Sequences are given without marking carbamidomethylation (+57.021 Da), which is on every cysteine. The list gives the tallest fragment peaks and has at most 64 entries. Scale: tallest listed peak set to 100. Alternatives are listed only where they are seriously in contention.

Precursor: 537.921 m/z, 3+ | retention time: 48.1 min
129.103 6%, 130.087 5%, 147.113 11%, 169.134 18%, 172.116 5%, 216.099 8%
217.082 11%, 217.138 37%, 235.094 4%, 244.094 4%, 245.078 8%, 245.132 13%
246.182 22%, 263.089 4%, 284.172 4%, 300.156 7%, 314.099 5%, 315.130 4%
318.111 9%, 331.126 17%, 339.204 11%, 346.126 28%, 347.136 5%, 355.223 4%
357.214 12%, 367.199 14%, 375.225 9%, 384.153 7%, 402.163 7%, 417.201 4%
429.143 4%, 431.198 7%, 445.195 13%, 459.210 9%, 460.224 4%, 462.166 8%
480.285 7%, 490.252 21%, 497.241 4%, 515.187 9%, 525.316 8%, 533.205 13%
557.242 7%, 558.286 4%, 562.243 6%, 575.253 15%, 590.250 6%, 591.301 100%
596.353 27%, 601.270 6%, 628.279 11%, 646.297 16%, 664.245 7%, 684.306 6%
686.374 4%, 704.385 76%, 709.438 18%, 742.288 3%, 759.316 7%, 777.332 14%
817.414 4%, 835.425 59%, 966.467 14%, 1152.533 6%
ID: IMSQDAMMITDEVK
Reliability: 0.99
Lower-ranked matches: none close
Modified residues: none
Molecular formula: C66H114N16O24S3
Theoretical neutral mass: 1610.7354 Da
Explained intensity: 72%
Bond coverage: 11 of 13
Protein match: Coiled-coil domain-containing protein 183 (CCDC183, Q5T5S1)
Protein positions: 209-222
Observed mass: 1610.741 Da
Stretches of unproven order: I1-M2, S3-Q4
Matched peaks: {"y1": 147.113, "y2": 246.182, "y3": 375.225, "y4": 490.252, "y5": 591.301, "y6": 704.385, "y7": 835.425, "y8": 966.467, "y10": 1152.533, "b2": 245.132, "b4": 460.224, "b5": 575.253, "b7": 777.332, "y1-H2O": 129.103, "y1-NH3": 130.087, "y3-H2O": 357.214, "y6-H2O": 686.374, "y7-H2O": 817.414, "b5-H2O": 557.242, "b6-H2O": 628.279, "b7-H2O": 759.316, "a2": 217.138, "internal SQ": 216.099, "internal TD": 217.082, "internal MM-CO": 235.094, "internal QD": 244.094, "internal DE": 245.078, "internal MM": 263.089, "internal QDA": 315.130, "internal DAM": 318.111, "internal SQD": 331.126, "internal TDE": 346.126, "internal SQDA": 402.163, "internal TDEV": 445.195, "internal ITDE": 459.210, "internal MSQD": 462.166}

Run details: Sample species: Homo sapiens. The proteins had been digested by trypsin. Fragmented by HCD.